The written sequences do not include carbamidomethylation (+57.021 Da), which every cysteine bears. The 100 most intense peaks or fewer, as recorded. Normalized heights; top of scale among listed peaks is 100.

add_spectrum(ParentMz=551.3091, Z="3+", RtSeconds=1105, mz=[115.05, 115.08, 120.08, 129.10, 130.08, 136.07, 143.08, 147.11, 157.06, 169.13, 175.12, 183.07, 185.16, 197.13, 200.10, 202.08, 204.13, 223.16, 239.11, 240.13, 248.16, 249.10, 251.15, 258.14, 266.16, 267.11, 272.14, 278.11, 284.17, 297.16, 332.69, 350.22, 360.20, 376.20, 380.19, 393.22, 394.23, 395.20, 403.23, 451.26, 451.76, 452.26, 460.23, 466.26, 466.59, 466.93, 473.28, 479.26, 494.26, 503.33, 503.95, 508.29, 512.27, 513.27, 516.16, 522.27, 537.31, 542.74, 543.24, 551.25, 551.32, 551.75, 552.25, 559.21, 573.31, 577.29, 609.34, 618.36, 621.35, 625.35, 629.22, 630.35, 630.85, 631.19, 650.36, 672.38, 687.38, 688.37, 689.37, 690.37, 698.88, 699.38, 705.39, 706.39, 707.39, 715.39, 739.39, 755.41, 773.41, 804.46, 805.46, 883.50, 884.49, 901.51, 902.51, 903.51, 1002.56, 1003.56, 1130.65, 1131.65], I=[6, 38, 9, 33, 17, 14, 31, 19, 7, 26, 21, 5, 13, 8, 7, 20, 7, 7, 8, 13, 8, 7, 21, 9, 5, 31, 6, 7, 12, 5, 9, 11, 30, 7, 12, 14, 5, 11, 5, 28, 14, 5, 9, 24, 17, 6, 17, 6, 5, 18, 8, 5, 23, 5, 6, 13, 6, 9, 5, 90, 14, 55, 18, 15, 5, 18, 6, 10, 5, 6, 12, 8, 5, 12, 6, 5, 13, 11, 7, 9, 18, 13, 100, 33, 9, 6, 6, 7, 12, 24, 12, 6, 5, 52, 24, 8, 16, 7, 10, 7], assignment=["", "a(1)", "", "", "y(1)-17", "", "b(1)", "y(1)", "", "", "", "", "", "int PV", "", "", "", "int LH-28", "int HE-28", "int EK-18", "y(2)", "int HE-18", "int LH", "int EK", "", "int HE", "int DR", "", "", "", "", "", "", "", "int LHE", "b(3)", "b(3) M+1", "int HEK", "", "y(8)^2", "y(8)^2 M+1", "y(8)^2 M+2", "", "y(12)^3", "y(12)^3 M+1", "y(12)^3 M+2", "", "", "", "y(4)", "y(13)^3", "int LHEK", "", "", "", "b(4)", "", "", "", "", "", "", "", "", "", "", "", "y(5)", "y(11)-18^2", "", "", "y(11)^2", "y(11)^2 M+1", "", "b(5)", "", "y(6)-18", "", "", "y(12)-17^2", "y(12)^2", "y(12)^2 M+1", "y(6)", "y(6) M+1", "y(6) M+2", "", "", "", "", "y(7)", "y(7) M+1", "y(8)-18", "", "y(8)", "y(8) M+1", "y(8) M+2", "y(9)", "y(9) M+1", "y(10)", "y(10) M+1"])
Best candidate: [+43.0058]-VLHEKTPVSDRVTK
Conf.: very strong, 99%
Calculated mass: 1650.9053 Da
Cleavages seen: 12 of 13
From protein: Albumin (ALB, P02768)
Protein positions: 486-499
Protein's organism: Homo sapiens
Precursor neutral mass: 1650.905 Da

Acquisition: Sample origin: Homo sapiens. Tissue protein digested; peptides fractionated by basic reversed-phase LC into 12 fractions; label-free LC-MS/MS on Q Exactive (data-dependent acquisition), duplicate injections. The sample: material: lung tissue; clinical group: lung squamous cell carcinoma tumor; method: label-free LC-MS/MS, Q Exactive, basic reversed-phase fractionation; fraction: bRPLC fraction 11. Fragmentation = HCD.